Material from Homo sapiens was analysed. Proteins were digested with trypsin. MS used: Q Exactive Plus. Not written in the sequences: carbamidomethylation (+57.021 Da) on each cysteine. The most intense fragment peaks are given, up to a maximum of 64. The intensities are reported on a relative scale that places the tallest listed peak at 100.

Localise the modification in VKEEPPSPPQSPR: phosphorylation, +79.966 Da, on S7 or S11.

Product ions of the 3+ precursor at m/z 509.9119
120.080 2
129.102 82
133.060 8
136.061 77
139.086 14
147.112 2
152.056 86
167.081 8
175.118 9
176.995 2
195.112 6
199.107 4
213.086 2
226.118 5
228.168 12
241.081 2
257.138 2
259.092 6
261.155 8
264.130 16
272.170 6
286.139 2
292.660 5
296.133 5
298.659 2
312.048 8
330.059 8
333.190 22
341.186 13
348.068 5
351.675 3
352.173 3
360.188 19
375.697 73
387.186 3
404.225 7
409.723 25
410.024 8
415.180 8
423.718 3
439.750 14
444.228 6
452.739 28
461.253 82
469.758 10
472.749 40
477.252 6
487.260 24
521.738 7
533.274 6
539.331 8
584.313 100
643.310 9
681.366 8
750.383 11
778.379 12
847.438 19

Fits S7, not S11: y4 at 487.260, y5 at 584.313 and y6 at 681.366. The answer is S7, corresponding to VKEEPPS[Phospho]PPQSPR.

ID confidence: high
Annotation: 584.313 -> y5; 375.697 -> y7-H3PO4^2; 472.749 -> y9-H3PO4^2; 487.260 -> y4; 847.438 -> y8-H3PO4; 341.186 -> y6^2; 228.168 -> b2; 750.383 -> y7-H3PO4; 175.118 -> y1; 415.180 -> b7-H2O^2; 681.366 -> y6; 521.738 -> y9^2; 272.170 -> y2; 477.252 -> precursor-H3PO4^3; 292.660 -> y5^2; 423.718 -> b8-H3PO4^2; 387.186 -> int(KEE)